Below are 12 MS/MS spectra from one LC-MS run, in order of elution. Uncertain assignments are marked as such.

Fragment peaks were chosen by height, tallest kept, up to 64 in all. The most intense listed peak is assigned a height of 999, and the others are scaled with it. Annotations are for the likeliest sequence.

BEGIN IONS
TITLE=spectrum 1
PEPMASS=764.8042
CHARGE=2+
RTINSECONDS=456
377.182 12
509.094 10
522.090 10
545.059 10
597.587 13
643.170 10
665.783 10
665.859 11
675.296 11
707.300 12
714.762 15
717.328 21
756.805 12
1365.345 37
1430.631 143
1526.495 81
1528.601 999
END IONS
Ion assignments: 1528.60 (prec), 717.33 (y7), 377.18 (y3)
Hits:
1) RGSASGS[Phospho]EPAGDSDR, very low
2) RGSAS[Phospho]GSEPAGDSDR, very low
3) RGS[Phospho]ASGSEPAGDSDR, very low
The peaks do not settle the modification site.

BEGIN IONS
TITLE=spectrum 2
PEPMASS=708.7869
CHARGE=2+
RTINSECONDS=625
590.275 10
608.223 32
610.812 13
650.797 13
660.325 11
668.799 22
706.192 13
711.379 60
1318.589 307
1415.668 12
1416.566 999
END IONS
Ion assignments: 1416.57 (prec), 711.38 (y7), 608.22 (b5-H3PO4), 706.19 (b5)
Hits:
1) S[Phospho]RSQS[Phospho]PSPSPAR, very low
2) SRS[Phospho]QS[Phospho]PSPSPAR, very low
3) S[Phospho]RS[Phospho]QSPSPSPAR, very low
The peaks do not settle the modification site.

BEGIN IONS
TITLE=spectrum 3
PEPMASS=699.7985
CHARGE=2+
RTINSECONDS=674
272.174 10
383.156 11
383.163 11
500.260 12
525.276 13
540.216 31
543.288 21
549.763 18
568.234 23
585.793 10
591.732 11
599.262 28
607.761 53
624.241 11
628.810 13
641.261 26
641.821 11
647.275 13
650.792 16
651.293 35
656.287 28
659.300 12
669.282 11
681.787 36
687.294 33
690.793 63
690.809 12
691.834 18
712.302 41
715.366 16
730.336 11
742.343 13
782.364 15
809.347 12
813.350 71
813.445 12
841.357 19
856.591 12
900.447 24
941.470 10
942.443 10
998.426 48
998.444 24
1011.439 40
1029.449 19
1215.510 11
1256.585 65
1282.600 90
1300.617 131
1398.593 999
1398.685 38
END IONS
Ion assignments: 1398.59 (prec), 813.35 (y7), 690.79 (prec-H2O^2), 607.76 (y11^2), 998.43 (y9), 712.30 (y6), 687.29 (b7), 540.22 (y4), 656.29 (y12^2), 641.26 (y5), 900.45 (y9-H3PO4), 568.23 (b6-H2O), 543.29 (y5-H3PO4), 1029.45 (b11-H3PO4), 841.36 (b9-H2O), 715.37 (y7-H3PO4), 647.28 (y12-H2O^2), 659.30 (a7), 383.16 (b4-H2O), 669.28 (b7-H2O), 624.24 (y5-NH3), 272.17 (y2)
Hits:
1) SPSEGQTATTS[Phospho]PR, fairly high
2) SPSEGQTATT[Phospho]SPR, very low
The peaks do not settle the modification site.

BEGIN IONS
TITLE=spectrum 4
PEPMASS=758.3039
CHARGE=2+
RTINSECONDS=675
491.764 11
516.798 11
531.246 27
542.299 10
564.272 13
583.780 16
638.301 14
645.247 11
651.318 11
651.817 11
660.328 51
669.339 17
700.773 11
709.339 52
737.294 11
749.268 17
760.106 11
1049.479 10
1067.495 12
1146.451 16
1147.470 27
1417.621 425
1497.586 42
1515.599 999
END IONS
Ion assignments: 1515.60 (prec), 531.25 (y10^2), 1146.45 (b12-H3PO4), 737.29 (y7)
Hits:
1) ASES[Phospho]PARGPSGS[Phospho]PR, very low
2) AS[Phospho]ESPARGPSGS[Phospho]PR, very low
3) ASES[Phospho]PARGPS[Phospho]GSPR, very low
The peaks do not settle the modification site.

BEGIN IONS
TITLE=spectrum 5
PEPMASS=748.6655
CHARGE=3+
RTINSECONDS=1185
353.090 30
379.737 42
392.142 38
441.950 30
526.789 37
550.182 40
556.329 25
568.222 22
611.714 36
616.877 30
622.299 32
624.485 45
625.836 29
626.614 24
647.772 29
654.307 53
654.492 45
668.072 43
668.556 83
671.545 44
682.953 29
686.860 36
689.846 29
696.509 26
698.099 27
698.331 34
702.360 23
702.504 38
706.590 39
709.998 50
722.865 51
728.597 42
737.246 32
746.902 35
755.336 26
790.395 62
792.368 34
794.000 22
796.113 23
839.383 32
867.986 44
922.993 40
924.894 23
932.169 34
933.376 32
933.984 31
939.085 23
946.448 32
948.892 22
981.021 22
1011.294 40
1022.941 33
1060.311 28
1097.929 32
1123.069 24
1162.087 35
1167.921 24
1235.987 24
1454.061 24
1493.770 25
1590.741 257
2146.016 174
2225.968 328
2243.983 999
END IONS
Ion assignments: 2243.98 (prec), 1590.74 (y13), 790.40 (y14-H3PO4^2), 550.18 (b5-NH3), 933.38 (b9-NH3), 946.45 (y16^2), 839.38 (y14^2), 353.09 (b3), 556.33 (y4)
Hits:
1) QGS[Phospho]ITSPQANEQSVT[Phospho]PQRR, very low
2) QGS[Phospho]ITS[Phospho]PQANEQSVTPQRR, very low
3) QGS[Phospho]ITSPQANEQS[Phospho]VTPQRR, very low
The peaks do not settle the modification site.

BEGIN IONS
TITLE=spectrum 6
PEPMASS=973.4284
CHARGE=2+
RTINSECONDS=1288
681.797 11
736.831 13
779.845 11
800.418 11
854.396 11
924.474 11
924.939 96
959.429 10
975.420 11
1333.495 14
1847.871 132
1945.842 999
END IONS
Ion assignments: 1945.84 (prec), 681.80 (b14-H3PO4^2), 800.42 (y8)
Hits:
1) VAYEGSDS[Phospho]EKGEGAEPLK, very low
2) VAYEGS[Phospho]DSEKGEGAEPLK, very low
3) VAY[Phospho]EGSDSEKGEGAEPLK, very low
The peaks do not settle the modification site.

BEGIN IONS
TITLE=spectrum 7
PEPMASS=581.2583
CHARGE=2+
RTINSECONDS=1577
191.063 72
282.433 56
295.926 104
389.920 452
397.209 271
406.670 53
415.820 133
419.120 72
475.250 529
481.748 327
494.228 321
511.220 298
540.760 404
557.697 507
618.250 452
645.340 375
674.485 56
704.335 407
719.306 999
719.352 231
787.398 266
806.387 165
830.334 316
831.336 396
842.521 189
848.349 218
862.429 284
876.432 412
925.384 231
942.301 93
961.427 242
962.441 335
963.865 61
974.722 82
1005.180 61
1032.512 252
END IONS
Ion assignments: 719.31 (y5), 618.25 (y4), 830.33 (y6-H2O), 961.43 (y7), 848.35 (y6)
Hits:
1) EALETDLY[Phospho]K, high

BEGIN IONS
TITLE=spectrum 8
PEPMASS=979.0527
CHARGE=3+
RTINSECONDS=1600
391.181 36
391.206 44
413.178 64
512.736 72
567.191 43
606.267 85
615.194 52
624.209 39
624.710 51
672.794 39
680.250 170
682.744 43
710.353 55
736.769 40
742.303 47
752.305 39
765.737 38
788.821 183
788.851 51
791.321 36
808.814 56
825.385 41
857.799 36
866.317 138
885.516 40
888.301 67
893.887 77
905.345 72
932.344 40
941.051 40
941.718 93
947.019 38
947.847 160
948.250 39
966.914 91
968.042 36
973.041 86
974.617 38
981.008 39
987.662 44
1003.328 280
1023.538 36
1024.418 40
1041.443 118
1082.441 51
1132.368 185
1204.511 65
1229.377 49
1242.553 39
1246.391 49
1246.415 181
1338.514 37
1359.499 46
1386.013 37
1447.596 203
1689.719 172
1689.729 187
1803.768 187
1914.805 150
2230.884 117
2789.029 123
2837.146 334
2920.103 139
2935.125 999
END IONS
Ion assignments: 2935.13 (prec), 1003.33 (y8), 1447.60 (b13), 1803.77 (b16), 1132.37 (y9), 788.82 (b14^2), 1246.42 (y10), 1689.72 (b15), 680.25 (y11^2), 947.85 (y15^2), 1914.81 (b17-H2O), 866.32 (y14^2), 2789.03 (b24), 1041.44 (b10), 966.91 (b17^2), 973.04 (prec-H2O^3), 606.27 (y5), 893.89 (b16-NH3^2), 905.35 (y8-H3PO4), 888.30 (y7), 1204.51 (b11), 413.18 (b4), 710.35 (b7), 615.19 (y10-NH3^2), 1229.38 (y10-NH3), 1359.50 (y11), 825.39 (b8), 1024.42 (b18^2), 1386.01 (b24-H2O^2), 857.80 (y14-NH3^2), 391.18 (y3)
Hits:
1) HSTSPSLDSEYNEELNEDDS[Phospho]QSDEK, medium
2) HSTSPSLDSEYNEELNEDDSQS[Phospho]DEK, very low
The peaks do not settle the modification site.

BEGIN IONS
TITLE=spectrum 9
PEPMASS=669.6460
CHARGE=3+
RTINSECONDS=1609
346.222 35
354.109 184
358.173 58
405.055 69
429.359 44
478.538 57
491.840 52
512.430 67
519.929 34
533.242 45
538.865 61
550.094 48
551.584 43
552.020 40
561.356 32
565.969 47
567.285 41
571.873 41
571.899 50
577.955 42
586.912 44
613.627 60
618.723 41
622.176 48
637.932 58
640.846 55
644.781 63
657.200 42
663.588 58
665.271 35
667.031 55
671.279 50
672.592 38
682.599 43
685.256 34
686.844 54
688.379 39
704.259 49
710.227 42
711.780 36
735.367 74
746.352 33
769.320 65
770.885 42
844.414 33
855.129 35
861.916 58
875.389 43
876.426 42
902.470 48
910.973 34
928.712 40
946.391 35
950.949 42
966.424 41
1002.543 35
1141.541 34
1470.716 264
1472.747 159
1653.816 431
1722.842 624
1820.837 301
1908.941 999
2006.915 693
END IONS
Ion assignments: 2006.92 (prec), 1722.84 (y16-H3PO4), 1653.82 (y15), 1820.84 (y16), 354.11 (b3), 735.37 (y13^2), 861.92 (y16-H3PO4^2), 686.84 (y12^2), 704.26 (b7-H2O)
Hits:
1) SVS[Phospho]PSPSVLSEGRDEPQR, low

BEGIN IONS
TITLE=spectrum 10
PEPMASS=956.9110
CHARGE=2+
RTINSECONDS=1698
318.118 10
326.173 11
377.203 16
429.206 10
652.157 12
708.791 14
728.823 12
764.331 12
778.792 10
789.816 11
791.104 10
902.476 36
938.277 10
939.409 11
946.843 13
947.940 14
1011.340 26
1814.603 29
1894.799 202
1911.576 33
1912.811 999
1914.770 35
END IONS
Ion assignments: 1912.81 (prec), 902.48 (y8), 1011.34 (b7), 377.20 (y3), 652.16 (b4-H2O)
Hits:
1) EHC[Carbamidomethyl]Y[Phospho]NQVPVELSTEK, low

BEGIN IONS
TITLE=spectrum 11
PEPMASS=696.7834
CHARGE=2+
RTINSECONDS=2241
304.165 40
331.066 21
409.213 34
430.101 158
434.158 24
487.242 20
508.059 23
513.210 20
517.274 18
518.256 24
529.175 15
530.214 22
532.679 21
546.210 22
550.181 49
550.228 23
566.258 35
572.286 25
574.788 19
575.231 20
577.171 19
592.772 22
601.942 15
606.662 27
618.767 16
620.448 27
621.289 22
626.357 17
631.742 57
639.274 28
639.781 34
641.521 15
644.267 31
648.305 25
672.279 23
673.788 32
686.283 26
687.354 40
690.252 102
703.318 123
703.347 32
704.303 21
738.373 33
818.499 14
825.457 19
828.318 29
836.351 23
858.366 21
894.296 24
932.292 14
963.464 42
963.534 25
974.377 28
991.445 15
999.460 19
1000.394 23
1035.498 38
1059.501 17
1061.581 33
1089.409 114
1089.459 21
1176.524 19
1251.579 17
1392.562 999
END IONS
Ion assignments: 1392.56 (prec), 430.10 (b3), 703.32 (y5), 1089.41 (b8), 690.25 (b5), 963.46 (y7), 304.17 (y2), 566.26 (y4), 639.78 (y9^2+i), 974.38 (b7), 639.27 (y9^2), 686.28 (y5-NH3), 331.07 (a2), 575.23 (internal Y[Phospho]AFI), 577.17 (b4)
Hits:
1) DY[Phospho]AFIHFDER, high

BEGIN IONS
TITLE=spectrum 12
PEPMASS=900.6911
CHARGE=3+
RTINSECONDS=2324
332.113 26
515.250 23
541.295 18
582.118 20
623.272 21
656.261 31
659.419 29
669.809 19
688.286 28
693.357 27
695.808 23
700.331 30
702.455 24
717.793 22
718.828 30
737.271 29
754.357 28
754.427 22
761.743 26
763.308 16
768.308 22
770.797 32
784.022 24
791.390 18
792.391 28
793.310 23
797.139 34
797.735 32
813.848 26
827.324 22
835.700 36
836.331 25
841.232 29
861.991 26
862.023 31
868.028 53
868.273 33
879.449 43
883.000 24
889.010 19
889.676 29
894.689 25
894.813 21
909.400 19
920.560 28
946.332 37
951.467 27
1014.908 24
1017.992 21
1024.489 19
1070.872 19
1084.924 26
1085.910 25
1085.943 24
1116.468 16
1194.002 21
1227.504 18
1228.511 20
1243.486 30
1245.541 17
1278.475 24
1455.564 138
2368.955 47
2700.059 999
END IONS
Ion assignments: 2700.06 (prec), 1455.56 (b12), 868.03 (prec-H3PO4^3), 2368.96 (y19), 946.33 (b16-H2O^2), 332.11 (b3), 1084.92 (y17^2), 894.69 (prec-H2O^3), 827.32 (b14-H3PO4^2), 1228.51 (b21-H3PO4^2), 791.39 (y6), 1227.50 (y10-H2O), 1116.47 (y9)
Hits:
1) SEDSLLRNS[Phospho]DEEES[Phospho]ASESELWK, low
2) SEDSLLRNS[Phospho]DEEESAS[Phospho]ESELWK, very low
3) SEDS[Phospho]LLRNSDEEES[Phospho]ASESELWK, very low
4) SEDS[Phospho]LLRNSDEEESAS[Phospho]ESELWK, very low
The peaks do not settle the modification site.

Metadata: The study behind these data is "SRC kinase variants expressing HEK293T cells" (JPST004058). Sample from Homo sapiens. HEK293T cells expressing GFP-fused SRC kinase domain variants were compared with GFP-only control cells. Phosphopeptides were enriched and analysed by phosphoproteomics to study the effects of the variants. The sample was digested using trypsin.